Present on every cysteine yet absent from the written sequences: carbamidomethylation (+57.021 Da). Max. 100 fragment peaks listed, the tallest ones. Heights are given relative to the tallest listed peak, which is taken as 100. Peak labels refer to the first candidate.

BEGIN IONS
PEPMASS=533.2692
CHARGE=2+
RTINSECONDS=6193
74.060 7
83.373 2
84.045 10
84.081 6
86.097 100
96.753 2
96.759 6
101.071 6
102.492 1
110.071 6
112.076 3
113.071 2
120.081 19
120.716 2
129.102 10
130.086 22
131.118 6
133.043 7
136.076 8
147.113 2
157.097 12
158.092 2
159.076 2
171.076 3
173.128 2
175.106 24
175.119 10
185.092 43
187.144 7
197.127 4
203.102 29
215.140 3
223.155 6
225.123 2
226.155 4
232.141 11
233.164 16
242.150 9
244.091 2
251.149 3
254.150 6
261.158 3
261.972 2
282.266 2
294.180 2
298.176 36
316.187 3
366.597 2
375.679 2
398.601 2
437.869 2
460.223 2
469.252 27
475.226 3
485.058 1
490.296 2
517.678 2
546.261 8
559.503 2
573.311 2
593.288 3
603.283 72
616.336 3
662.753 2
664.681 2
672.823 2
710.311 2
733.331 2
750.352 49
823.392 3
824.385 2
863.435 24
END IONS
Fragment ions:
ion	m/z
y1 +R	175.119
y2 +G	232.141
y4 +NE	475.226
y5 +A	546.261
y6 +G	603.283
y7 +F	750.352
y7^2	375.679
y8 +L	863.435
b2 +TT	203.102
b3 +L	316.187
y1-NH3	158.092
y7-NH3	733.331
b2-H2O	185.092
b3-H2O	298.176
a1	74.060
a2	175.106
internal TL-CO	187.144
internal TL-H2O	197.127
internal TL	215.140
internal LF-CO	233.164
internal NE	244.091
internal LF	261.158
imm E-H2O	84.045
imm L/I	86.097
imm F	120.081
Best hit: TTLFGANEGR
Conf.: 0.99
PTMs: none; Elemental formula: C45H72N14O16; Error: -1.1 ppm; Intensity explained: 70%; Backbone bonds with an ion: 7 of 9; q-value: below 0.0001

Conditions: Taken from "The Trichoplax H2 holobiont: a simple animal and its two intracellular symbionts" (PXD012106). The sample was prepared from Trichoplax sp. H2. Proteins were cut into peptides with trypsin. The peptide ions were fragmented by HCD; the mass spectrometer was Q Exactive.